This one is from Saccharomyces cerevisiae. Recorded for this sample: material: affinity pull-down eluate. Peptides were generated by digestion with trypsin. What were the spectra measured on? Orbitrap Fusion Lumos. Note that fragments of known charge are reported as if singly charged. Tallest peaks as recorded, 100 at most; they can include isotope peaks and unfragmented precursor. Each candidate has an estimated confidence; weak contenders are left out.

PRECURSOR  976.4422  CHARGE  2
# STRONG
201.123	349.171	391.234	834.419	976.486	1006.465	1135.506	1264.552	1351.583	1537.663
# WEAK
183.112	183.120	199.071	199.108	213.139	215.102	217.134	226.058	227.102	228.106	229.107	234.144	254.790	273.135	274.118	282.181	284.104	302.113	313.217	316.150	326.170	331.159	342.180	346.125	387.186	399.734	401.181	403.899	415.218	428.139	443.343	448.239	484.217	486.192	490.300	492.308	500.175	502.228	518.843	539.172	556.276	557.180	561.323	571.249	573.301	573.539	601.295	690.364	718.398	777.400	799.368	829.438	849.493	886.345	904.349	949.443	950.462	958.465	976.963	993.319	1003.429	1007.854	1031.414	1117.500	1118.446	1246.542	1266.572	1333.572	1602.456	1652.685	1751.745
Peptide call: VTVDWSEEGDGSELVDSK
Estimated confidence: confident, 99%
PTMs: none; Formula: C82H126N20O35; Calculated monoisotopic mass: 1950.8694 Da; Precursor error: +0.2 ppm; Intensity explained: 62%; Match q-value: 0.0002; From protein: Mannan polymerase II complex ANP1 subunit (ANP1, P32629); Location: 420-437; Protein's organism: Saccharomyces cerevisiae; Neutral mass: 1950.870 Da; Residues the ladder does not order: V1-T2, S17-K18
Labelled peaks: y13 1351.583; y10 1006.465; y12 1264.552; y11 1135.506; b2 201.123; y8 834.419; y3 349.171; y14 1537.663; y2 234.144; y4 448.239; internal TVD 316.150; b4 415.218; y5 561.323; y15 1652.685; y12-H2O 1246.542; y13-H2O 1333.572; internal WS 274.118; b2-H2O 183.112; b3-H2O 282.181; internal DW 302.113; y16 1751.745; y11-H2O 1117.500; y6 690.364; y7 777.400; y9 949.443; a5 573.301; b5 601.295; internal VDW 401.181; b9 1003.429; internal SEE 346.125; internal VD 215.102; internal GSEL 387.186; y3-H2O 331.159; internal TVDW 502.228